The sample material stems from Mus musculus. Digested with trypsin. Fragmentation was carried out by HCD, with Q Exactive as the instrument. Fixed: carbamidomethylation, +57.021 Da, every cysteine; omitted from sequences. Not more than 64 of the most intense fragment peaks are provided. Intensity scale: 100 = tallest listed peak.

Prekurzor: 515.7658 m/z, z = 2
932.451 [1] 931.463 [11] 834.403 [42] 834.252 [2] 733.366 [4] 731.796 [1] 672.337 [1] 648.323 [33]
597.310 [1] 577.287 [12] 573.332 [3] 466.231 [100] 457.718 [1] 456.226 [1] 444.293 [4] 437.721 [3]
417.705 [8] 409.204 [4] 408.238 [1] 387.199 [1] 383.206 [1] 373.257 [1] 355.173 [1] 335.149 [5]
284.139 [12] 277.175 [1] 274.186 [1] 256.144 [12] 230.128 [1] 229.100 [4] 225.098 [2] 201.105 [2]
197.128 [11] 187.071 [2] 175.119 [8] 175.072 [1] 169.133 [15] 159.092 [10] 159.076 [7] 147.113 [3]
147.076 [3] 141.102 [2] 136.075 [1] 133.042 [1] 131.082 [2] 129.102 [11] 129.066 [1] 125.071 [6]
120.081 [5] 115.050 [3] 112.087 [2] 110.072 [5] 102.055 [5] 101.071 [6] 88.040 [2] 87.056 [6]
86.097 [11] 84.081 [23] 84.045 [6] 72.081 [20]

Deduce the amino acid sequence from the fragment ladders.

For precursor m/z 515.7658 and charge 2+: neutral mass 1029.517 Da.

Here is the y series, read from the C-terminus and starting from water plus a proton (19.018):
y1 175.119: +156.101 = R
y2 335.149: +160.030 = C(+57.02)
y 577.287: +242.138 = possibly E + L/I, or K + N (order not shown)
y 648.323: +71.036 = A
y 834.403: +186.080 = W
y 931.463: +97.060 = P
Interval from the last y ion to the full peptide (MH+): 99.06 = V

Series: b; read from: N-terminus; start: a proton (1.007):
b2 197.128: +196.121 = possibly P + V (order not shown)
b3 383.206: +186.078 = W

These singly charged ions give only part of the sequence: VPWA(242.138 Da)CR.

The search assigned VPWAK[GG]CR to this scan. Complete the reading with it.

The gap of 242.138 is K[GG], calculated 242.138.
Its calculated mass is 1029.518 Da, and the precursor gives 1029.517.

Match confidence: very high
Fragment annotation:
  72.081 immonium V
  112.087 immonium R-NH3
  133.042 immonium C(cam)
  159.092 immonium W
  169.133 a2
  175.119 y1
  197.128 b2
  256.144 int(PW-CO)
  284.139 int(PW)
  335.149 y2
  383.206 b3
  417.705 y5++
  457.718 y6-NH3++
  466.231 y6++
  577.287 y3
  597.310 int(PWAK[GG])
  648.323 y4
  834.403 y5
  931.463 y6